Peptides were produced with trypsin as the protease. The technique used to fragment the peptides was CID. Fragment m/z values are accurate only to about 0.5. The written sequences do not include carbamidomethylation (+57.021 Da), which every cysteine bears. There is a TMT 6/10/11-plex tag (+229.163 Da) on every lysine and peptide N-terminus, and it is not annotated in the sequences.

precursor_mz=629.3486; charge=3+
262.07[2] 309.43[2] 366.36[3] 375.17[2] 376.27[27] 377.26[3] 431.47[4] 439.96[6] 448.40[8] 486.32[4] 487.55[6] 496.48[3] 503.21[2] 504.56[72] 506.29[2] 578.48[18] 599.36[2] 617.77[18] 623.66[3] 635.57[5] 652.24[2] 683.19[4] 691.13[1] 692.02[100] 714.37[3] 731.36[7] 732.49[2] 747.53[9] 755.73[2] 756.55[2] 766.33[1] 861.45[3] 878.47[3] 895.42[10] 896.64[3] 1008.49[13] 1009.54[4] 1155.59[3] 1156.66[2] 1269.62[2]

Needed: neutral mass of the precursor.
1885.024 Da. Working: subtract the proton mass 1.00728 from the m/z, then multiply by 3.

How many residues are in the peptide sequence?
A total of 11 residues.

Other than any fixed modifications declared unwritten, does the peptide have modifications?
No, nothing to report.

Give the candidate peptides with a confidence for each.
CLEVFFEGWLK
Probability: 0.90

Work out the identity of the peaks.
* 376.27 = y1
* 861.45 = y5
* 431.47 = y5 2+
* 1008.49 = y6
* 1155.59 = y7
* 578.48 = y7 2+
* 692.02 = y9 2+
* 503.21 = b2
* 731.36 = b4
* 878.47 = b5
* 439.96 = b5 2+
* 504.56 = y6 2+ or b6-H2O 2+
* 377.26 = y1 isotope
* 1009.54 = y6 isotope
* 1156.66 = y7 isotope

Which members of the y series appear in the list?
y1, y5, y6, y7 and y9.

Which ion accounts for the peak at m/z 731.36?
Peak m/z 731.36 -> b4: the first 4 residues (CLEV), charge 1+.